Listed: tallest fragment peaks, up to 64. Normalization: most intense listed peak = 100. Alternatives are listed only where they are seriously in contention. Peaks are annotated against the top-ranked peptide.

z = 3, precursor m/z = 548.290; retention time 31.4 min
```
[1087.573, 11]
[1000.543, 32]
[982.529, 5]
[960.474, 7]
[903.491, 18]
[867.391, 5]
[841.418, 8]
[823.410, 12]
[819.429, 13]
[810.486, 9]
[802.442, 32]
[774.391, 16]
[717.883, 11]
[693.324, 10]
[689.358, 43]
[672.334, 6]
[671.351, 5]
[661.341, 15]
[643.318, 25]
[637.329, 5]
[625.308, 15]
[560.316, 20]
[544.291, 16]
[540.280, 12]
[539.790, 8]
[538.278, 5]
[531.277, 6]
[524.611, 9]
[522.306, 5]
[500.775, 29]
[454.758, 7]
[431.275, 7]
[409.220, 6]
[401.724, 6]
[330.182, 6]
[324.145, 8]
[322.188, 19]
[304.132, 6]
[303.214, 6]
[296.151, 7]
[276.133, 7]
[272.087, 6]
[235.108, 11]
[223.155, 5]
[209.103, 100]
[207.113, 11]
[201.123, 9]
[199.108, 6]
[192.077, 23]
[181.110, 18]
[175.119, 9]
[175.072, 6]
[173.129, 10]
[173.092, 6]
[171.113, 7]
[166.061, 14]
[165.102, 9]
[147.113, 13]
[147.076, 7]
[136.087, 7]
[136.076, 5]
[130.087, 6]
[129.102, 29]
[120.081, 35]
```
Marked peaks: 147.113 (y1+ +K) | 303.214 (y2+ +R) | 431.275 (y3+ +Q) | 560.316 (y4+ +Q[+0.9840]) | 689.358 (y5+ +E) | 802.442 (y6+ +L) | 401.724 (y6++) | 903.491 (y7+ +T) | 1000.543 (y8+ +P) | 500.775 (y8++) | 1087.573 (y9+ +S) | 544.291 (y9++) | 661.341 (y11++ +SF) | 717.883 (y12++ +I) | 524.611 (y13+++ +H) | 209.103 (b2+ +AH) | 322.188 (b3+ +I) | 409.220 (b4+ +S) | 643.318 (b6+ +FS) | 841.418 (b8+ +PT) | 129.102 (y1-H2O+) | 130.087 (y1-NH3+) | 671.351 (y5-H2O+) | 672.334 (y5-NH3+) | 982.529 (y8-H2O+) | 538.278 (b5-H2O+) | 625.308 (b6-H2O+) | 823.410 (b8-H2O+) | 181.110 (a2+) | 171.113 (int. PT-CO) | 173.129 (int. IS-CO) | 199.108 (int. PT) | 201.123 (int. IS) | 207.113 (int. SF-CO) | 235.108 (int. SF) | 120.081 (F immonium)
Top hit: AHISFSPTLEQ[+0.9840]QRK
Posterior probability: 0.80
Next best: AHISFSPTLEQQ[+0.9840]RK - 0.20
Localization is not certain.

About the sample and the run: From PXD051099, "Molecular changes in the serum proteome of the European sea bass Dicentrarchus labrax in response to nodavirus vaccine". Material from Dicentrarchus labrax was analysed. Digestion protease: trypsin. These spectra were measured on Orbitrap Exploris 480.